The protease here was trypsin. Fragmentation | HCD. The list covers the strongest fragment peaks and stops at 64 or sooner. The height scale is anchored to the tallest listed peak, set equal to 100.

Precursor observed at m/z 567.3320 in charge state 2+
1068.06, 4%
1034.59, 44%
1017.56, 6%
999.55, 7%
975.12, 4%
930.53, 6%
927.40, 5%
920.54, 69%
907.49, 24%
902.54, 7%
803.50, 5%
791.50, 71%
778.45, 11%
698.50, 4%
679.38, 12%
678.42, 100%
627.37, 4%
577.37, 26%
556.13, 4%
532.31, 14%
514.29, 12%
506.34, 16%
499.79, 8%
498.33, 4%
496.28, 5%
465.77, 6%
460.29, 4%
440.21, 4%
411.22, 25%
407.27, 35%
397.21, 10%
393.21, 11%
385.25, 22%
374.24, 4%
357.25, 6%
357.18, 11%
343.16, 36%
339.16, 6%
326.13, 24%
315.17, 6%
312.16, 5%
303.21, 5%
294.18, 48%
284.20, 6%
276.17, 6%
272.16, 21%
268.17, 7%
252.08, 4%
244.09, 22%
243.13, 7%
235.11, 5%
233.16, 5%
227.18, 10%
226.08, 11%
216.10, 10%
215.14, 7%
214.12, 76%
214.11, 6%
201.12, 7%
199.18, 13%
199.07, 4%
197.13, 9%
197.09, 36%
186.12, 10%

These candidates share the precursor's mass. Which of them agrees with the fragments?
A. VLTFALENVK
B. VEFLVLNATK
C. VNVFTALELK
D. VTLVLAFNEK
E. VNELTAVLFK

E, i.e. VNELTAVLFK. Matched fragment ions of the b and y series: 2 for A, 1 for B, 3 for C, 2 for D and 10 for E.

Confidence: 0.99
Fragment annotation:
186.12,a2
197.09,b2-NH3
197.13,internal LT-H2O
214.12,b2
215.14,internal LT
216.10,internal NE-CO
226.08,internal NE-H2O
243.13,internal EL
244.09,internal NE
272.16,internal TAV
276.17,y2-H2O
284.20,internal AVL
294.18,y2
315.17,a3
326.13,b3-NH3
339.16,internal NEL-H2O
343.16,b3
357.18,internal NEL
385.25,internal LTAV
407.27,y3
506.34,y4
577.37,y5
678.42,y6
791.50,y7
902.54,y8-H2O
920.54,y8
1017.56,y9-NH3
1034.59,y9